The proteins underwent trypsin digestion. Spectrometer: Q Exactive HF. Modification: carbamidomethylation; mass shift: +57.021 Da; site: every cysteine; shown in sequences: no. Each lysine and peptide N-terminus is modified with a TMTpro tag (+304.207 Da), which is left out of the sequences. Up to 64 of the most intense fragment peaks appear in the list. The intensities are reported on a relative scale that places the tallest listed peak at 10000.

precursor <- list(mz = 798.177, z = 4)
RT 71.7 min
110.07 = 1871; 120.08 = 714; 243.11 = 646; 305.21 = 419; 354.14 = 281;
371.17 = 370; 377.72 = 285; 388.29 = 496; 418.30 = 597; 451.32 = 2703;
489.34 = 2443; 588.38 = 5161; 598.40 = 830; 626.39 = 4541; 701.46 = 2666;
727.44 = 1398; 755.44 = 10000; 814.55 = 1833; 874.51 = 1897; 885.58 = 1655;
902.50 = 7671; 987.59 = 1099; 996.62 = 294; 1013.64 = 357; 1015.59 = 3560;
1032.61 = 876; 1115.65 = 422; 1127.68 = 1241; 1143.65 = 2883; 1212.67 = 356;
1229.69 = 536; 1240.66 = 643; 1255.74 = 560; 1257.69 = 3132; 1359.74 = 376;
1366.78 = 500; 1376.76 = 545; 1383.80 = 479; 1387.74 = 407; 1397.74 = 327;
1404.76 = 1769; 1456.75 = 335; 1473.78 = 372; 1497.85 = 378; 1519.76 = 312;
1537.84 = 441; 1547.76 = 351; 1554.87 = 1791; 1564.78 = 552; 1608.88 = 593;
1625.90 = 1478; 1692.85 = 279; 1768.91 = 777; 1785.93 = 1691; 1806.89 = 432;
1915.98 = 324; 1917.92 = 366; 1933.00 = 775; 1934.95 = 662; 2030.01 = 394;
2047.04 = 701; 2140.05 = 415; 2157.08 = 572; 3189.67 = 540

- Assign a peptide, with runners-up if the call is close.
  LAHEFLQNFCAGNQQNQALLHK - 0.99

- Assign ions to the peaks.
  - 110.07: imm(H)
- 120.08: imm(F)
- 243.11: int(QN)
- 305.21: whole tag
- 371.17: int(NQQ)
- 418.30: b1
- 451.32: y1
- 489.34: b2
- 588.38: y2
- 598.40: a3
- 626.39: b3
- 701.46: y3
- 727.44: a4
- 755.44: b4
- 814.55: y4
- 874.51: a5
- 885.58: y5
- 902.50: b5
- 987.59: a6
- 996.62: y6-NH3
- 1013.64: y6
- 1015.59: b6
- 1115.65: a7
- 1127.68: y7
- 1143.65: b7
- 1229.69: a8
- 1240.66: b8-NH3
- 1255.74: y8
- 1257.69: b8
- 1366.78: y9-NH3
- 1376.76: a9
- 1383.80: y9
- 1387.74: b9-NH3
- 1404.76: b9
- 1497.85: y10
- 1537.84: y11-NH3
- 1547.76: b10-NH3
- 1554.87: y11
- 1564.78: b10
- 1608.88: y12-NH3
- 1625.90: y12
- 1692.85: b12
- 1768.91: y13-NH3
- 1785.93: y13
- 1806.89: b13
- 1915.98: y14-NH3
- 1917.92: b14-NH3
- 1933.00: y14
- 1934.95: b14
- 2030.01: y15-NH3
- 2047.04: y15
- 3189.67: precursor

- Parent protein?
  Inositol 1,4,5-trisphosphate-gated calcium channel ITPR1 (Itpr1, P29994), residues 1236 to 1257.

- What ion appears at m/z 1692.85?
  m/z 1692.85 is identified as b12, representing the first 12 residues (LAHEFLQNFCAG), charge 1+.

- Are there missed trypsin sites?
  No.